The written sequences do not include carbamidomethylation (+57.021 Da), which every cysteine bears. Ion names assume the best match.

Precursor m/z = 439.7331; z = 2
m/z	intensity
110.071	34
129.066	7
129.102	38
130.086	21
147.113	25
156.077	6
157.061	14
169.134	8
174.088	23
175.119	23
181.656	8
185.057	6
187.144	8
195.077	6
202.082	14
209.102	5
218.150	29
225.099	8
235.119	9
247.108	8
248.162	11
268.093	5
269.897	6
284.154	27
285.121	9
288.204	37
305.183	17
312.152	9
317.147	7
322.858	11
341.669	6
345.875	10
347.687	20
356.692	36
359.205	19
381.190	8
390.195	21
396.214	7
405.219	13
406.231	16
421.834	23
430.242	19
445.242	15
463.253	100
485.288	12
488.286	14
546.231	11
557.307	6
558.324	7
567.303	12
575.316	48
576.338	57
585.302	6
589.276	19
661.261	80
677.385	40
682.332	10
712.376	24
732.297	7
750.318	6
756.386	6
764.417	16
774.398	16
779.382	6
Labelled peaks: y1-18 at 129.102; y1-17 at 130.086; y1 at 147.113; a2 at 174.088; b2-17 at 185.057; b2 at 202.082; y2 at 248.162; b3-18 at 285.121; y3 at 305.183; GTGT internal at 317.147; y4 at 406.231; y5-18 at 445.242; y5 at 463.253; y6-18 at 558.324; y6 at 576.338; y7 at 677.385; y8 at 764.417
Assignment: NSTIGTGTK [0.99]
PTMs: none
Elemental formula: C35H63N11O15
Calculated monoisotopic mass: 877.4505 Da
Backbone bonds with an ion: 8 of 8
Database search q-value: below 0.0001
From protein: Bifunctional protein GlmU (glmU, P9WMN3)
Location: 363-371
Precursor neutral mass: 877.452 Da
Residues the ladder does not order: none

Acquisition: Species sampled: Mycobacterium tuberculosis H37Rv. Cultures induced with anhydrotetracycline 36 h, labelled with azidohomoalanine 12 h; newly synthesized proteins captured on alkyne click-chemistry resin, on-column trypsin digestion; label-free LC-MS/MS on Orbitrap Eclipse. Protease used: trypsin. Analysis was carried out on Orbitrap Eclipse.